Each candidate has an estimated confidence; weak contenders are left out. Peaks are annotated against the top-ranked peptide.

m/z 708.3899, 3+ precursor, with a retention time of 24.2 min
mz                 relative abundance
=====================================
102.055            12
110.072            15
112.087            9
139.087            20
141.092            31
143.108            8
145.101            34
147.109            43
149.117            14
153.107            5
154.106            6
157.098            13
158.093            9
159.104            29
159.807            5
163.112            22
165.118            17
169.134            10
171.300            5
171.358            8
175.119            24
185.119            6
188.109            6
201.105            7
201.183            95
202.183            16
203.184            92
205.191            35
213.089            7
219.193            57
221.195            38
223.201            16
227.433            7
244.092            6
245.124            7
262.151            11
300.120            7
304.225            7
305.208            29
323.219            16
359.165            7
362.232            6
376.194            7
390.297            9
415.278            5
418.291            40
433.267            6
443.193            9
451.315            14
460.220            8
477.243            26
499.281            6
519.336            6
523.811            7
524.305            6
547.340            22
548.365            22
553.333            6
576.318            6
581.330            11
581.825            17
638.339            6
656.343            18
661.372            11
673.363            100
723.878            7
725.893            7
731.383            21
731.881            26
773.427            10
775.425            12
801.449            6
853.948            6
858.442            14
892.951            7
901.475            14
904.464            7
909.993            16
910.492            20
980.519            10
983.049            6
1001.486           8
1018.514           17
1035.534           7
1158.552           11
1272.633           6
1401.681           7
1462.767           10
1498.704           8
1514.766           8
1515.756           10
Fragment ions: 175.119 y1 +R, 262.151 y2 +S, 376.194 y3 +N, 477.243 y4 +T, 576.318 y5 +V, 673.363 y6 +P, 553.333 y7++ +K[+304.2054], 1462.767 y10 +NEN, 418.291 b1 +[+304.2054]-L, 547.340 b2 +E, 661.372 b3 +N, 775.425 b4 +N, 904.464 b5 +E, 1018.514 b6 +N, 158.093 y1-NH3, 245.124 y2-NH3, 359.165 y3-NH3, 460.220 y4-NH3, 656.343 y6-NH3, 1001.486 b6-NH3, 390.297 a1, 519.336 a2, 102.055 immonium E, 112.087 immonium R-NH3
Peptide call: [+304.2054]-LENNENK[+304.2054]PVTNSR
Est. probability: 99%
Elemental formula: C75[13C]14H151N27[15N]2O30 | Monoisotopic mass: 2122.1592 Da | Share of listed intensity explained: 27% | Cleavages seen: 12 of 12 | Stretches of unproven order: none

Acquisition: Derived from Capra hircus. Conditions of this sample: strain: Anhui white goat; material: ovary; itraq mix: prepubertal and pubertal ovaries. The protease used was trypsin. The experiment used Q Exactive HF as its mass spectrometer.